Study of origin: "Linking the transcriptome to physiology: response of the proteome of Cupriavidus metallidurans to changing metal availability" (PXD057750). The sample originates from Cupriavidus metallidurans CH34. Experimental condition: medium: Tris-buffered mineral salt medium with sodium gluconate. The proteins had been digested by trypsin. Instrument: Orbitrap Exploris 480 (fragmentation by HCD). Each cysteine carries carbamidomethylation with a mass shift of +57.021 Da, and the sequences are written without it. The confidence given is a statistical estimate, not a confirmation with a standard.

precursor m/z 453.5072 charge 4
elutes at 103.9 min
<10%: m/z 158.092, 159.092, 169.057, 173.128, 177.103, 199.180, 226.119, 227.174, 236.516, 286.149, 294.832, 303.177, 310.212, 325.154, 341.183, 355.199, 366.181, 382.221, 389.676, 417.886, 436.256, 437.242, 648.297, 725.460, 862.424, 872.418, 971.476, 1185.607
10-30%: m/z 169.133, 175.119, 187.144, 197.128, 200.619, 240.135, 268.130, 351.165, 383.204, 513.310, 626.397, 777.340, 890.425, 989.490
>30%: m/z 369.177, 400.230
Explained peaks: 175.119: y(1) +R | 303.177: y(2) +Q | 400.230: y(3) +P | 200.619: y(3)++ | 513.310: y(4) +I | 626.397: y(5) +L | 725.460: y(6) +V | 648.297: b(6) | 777.340: b(7) +E | 890.425: b(8) +I | 989.490: b(9) +V | 1185.607: b(11) +PV | 158.092: y(1)-NH3 | 286.149: y(2)-NH3 | 382.221: y(3)-H2O | 383.204: y(3)-NH3 | 240.135: b(3)-NH3 | 872.418: b(8)-H2O | 971.476: b(9)-H2O | 862.424: a(8) | 169.133: VP-CO internal | 197.128: VP internal | 199.180: LI-CO internal | 226.119: PQ internal | 227.174: LI internal | 310.212: IVP internal
Possible identities:
- AGKFDEEIVPVLIPQR (prob. 99%)
Modified residues: none | Elemental formula: C83H135N21O24 | Monoisotopic mass: 1809.9989 Da | Precursor mass error: +0.4 ppm | Intensity explained: 72% | Cleavages seen: 10 of 15 | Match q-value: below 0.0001 | Protein's organism: Cupriavidus metallidurans | Observed mass: 1810.000 Da